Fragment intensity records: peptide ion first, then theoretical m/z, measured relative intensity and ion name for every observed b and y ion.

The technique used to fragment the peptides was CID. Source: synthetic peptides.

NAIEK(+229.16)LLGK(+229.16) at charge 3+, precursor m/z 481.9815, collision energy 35
186.087 1 <b2>
299.171 3 <b3>
376.276 7 <y1>
393.240 12 <b5²⁺>
428.214 1 <b4>
433.297 84 <y2>
449.782 54 <b6²⁺>
506.324 100 <b7²⁺>
508.865 4 <y5²⁺>
534.834 7 <b8²⁺>
546.381 20 <y3>
573.387 7 <y6²⁺>
629.929 4 <y7²⁺>
659.465 5 <y4>

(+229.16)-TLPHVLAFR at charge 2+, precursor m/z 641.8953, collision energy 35
303.192 6 <y5²⁺>
322.187 3 <y2>
331.218 27 <b1>
339.710 22 <b4²⁺>
371.722 2 <y6²⁺>
389.245 22 <b5²⁺>
393.224 5 <y3>
420.248 2 <y7²⁺>
444.302 39 <b2>
445.787 20 <b6²⁺>
476.790 2 <y8²⁺>
481.305 31 <b7²⁺>
506.309 8 <y4>
541.355 5 <b3>
554.839 6 <b8²⁺>
605.377 6 <y5>
678.414 12 <b4>
742.436 4 <y6>
777.482 11 <b5>
839.489 100 <y7>
890.566 10 <b6>
952.573 27 <y8>
961.603 10 <b7>
1108.672 15 <b8>

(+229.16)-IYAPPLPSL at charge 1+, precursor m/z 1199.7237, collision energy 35
343.254 3 <b1>
506.318 23 <b2>
526.324 1 <y5>
577.355 64 <b3>
623.376 100 <y6>
674.407 8 <b4>
694.413 7 <y7>
771.460 1 <b5>
857.477 4 <y8>
884.544 66 <b6>
1068.629 10 <b8>

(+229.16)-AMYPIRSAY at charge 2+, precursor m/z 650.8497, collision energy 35
248.629 2 <y4²⁺>
253.118 5 <y2>
301.207 29 <b1>
340.150 2 <y3>
432.248 38 <b2>
481.278 72 <b6²⁺>
496.251 8 <y4>
524.794 21 <b7²⁺>
560.313 79 <b8²⁺>
595.311 100 <b3>
609.336 4 <y5>
692.364 7 <b4>
706.388 51 <y6>
805.448 45 <b5>
869.452 38 <y7>
961.549 1 <b6>
1000.492 47 <y8>
1119.618 2 <b8>